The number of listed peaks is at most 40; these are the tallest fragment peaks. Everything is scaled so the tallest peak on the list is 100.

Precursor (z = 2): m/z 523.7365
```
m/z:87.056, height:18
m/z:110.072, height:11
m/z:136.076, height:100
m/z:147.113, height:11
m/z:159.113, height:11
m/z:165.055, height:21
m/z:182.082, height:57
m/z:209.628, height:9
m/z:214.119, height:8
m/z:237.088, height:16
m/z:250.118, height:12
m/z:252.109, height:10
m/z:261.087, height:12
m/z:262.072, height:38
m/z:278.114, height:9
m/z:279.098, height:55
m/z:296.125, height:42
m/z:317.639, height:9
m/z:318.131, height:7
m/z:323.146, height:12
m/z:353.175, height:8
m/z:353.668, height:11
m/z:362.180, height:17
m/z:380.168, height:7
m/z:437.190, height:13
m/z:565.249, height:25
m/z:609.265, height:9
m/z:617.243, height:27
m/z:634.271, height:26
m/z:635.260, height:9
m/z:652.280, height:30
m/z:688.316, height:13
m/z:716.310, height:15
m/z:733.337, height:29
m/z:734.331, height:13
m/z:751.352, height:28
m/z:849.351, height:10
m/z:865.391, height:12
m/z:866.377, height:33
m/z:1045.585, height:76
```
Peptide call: GQHNQSVNY
Certainty: 99%
Theoretical neutral mass: 1045.4577 Da
Precursor error: +0.7 ppm
Organism: Homo sapiens
Peak identities:
87.06,N immonium
110.07,H immonium
136.08,Y immonium
182.08,y1
214.12,internal VN
252.11,internal HN
278.11,y2-H2O
279.10,y2-NH3
296.13,y2
317.64,b6-H2O(2+)
318.13,b6-NH3(2+)
323.15,b3
380.17,internal QHN
437.19,b4
565.25,b5
634.27,b6-H2O
635.26,b6-NH3
652.28,b6
733.34,b7-H2O
751.35,b7
865.39,b8

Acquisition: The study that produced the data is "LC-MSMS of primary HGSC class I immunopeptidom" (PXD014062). Derived from Homo sapiens. Digestion enzyme: none used. Source instrument: Q Exactive HF.